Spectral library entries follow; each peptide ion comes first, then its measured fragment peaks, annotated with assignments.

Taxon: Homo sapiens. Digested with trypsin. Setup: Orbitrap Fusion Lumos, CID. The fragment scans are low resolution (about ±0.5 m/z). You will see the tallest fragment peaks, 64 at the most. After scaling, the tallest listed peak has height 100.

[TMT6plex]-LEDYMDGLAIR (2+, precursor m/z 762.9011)
230.2 5
315.3 4 a1
343.3 5 b1
376.3 3
402.3 2
444.5 3 a2
472.4 10 y4 or b2
494.5 4
527.4 3 y9²⁺
529.4 100 y5
579.0 8
587.4 60 b3
588.3 3 b3 M+1
605.6 3
631.3 4
632.0 3
634.4 3
644.5 3 y6
647.3 4
650.4 3
710.9 2
717.2 3
718.6 5
731.1 6
732.4 4 b4-H2O
734.4 6
735.5 3
736.6 3
739.1 7
741.0 9
744.8 5
747.6 4
750.5 9 b4
754.0 12 precursor-H2O²⁺
777.0 3
810.5 4
811.5 3
820.6 5
835.5 3
881.5 4 b5
938.6 56 y8
939.6 4 y8 M+1
942.9 2
943.6 5
978.6 4 b6-H2O
995.7 2
996.6 94 b6
997.5 3 b6 M+1
1025.5 3 a7
1053.6 21 y9 or b7
1057.2 4
1112.6 4
1164.7 2 y10-H2O
1166.6 7 b8
1174.7 3
1182.7 11 y10
1237.7 15 b9
1295.6 6
1350.8 9 b10
1366.8 8
1367.8 9
1368.8 6
1369.8 8
1370.8 8
Match confidence: 99%